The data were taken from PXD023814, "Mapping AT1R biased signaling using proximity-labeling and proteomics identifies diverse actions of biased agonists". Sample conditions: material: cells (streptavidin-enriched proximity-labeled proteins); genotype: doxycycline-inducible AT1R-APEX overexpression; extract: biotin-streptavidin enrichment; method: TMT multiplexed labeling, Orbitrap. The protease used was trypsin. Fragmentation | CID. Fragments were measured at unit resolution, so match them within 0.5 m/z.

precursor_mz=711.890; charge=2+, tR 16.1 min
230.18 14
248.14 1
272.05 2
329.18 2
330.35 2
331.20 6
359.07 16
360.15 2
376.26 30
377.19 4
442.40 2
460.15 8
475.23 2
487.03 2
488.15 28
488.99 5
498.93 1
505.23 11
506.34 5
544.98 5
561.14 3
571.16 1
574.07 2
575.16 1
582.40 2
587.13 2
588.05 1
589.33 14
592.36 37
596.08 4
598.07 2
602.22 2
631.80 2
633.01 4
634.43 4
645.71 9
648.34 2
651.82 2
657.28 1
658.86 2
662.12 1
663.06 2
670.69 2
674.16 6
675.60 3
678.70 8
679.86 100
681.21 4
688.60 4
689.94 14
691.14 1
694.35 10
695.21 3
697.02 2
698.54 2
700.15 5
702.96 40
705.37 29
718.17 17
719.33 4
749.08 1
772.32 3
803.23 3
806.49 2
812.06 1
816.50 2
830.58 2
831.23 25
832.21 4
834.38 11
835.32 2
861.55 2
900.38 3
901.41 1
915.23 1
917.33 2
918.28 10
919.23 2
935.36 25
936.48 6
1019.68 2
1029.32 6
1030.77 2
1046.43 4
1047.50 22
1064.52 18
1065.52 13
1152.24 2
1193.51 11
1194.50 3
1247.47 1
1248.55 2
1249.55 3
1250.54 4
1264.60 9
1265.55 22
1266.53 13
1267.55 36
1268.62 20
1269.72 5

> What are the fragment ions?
{"376.26": "y1 +K[TMT6plex]", "505.23": "y2 +E", "592.36": "y3 +S", "705.37": "y4 +L", "834.38": "y5 +E", "935.36": "y6 +T", "1064.52": "y7 +E", "359.07": "b1 +[TMT6plex]-E", "488.15": "b2 +E", "589.33": "b3 +T", "718.17": "b4 +E", "831.23": "b5 +L", "918.28": "b6 +S", "1047.50": "b7 +E", "917.33": "y6-H2O", "1046.43": "y7-H2O", "700.15": "b4-H2O", "900.38": "b6-H2O", "1029.32": "b7-H2O", "331.20": "a1", "460.15": "a2", "561.14": "a3", "702.96": "p-H2O++", "360.15": "b1 isotope", "377.19": "y1 isotope", "488.99": "b2 isotope", "506.34": "y2 isotope", "719.33": "b4 isotope", "832.21": "b5 isotope", "835.32": "y5 isotope", "901.41": "b6-H2O isotope", "919.23": "b6 isotope", "936.48": "y6 isotope", "1065.52": "y7 isotope"}

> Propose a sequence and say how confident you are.
[TMT6plex]-EETELSEK[TMT6plex] (prob. 99%)

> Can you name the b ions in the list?
b1, b2, b3, b4, b5, b6 and b7.

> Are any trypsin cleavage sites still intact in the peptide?
It has none.